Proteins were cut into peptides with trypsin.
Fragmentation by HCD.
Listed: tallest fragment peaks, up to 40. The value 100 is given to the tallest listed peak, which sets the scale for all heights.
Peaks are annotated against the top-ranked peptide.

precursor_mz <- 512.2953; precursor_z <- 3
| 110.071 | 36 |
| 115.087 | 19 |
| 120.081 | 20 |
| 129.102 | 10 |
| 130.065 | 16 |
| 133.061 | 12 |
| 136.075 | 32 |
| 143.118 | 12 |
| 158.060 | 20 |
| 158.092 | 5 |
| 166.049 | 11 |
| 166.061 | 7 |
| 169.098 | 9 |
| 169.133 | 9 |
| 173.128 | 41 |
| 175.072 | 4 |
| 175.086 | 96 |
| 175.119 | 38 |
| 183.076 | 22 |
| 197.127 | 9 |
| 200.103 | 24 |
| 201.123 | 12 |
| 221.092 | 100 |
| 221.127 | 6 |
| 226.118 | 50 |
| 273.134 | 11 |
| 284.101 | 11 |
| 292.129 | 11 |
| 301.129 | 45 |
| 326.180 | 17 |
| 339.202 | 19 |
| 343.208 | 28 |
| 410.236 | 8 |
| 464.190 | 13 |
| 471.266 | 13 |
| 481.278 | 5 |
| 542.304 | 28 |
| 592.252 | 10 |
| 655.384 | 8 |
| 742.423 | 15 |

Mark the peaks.
  175.119 y1 +R
  343.208 y3 +PA
  471.266 y4 +Q
  542.304 y5 +A
  655.384 y6 +L
  742.423 y7 +S
  200.103 b2 +AQ
  158.092 y1-NH3
  326.180 y3-NH3
  183.076 b2-NH3
  339.202 internal PQL
  410.236 internal PQLA
  481.278 internal PQLAA

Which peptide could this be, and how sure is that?
AQPQLAALSLAQPAR
Confidence: very strong

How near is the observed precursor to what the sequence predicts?
A theoretical m/z of 512.2949 puts the error at +0.9 ppm.

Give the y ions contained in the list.
y1, y3, y4, y5, y6 and y7.

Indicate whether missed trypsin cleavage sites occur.
None.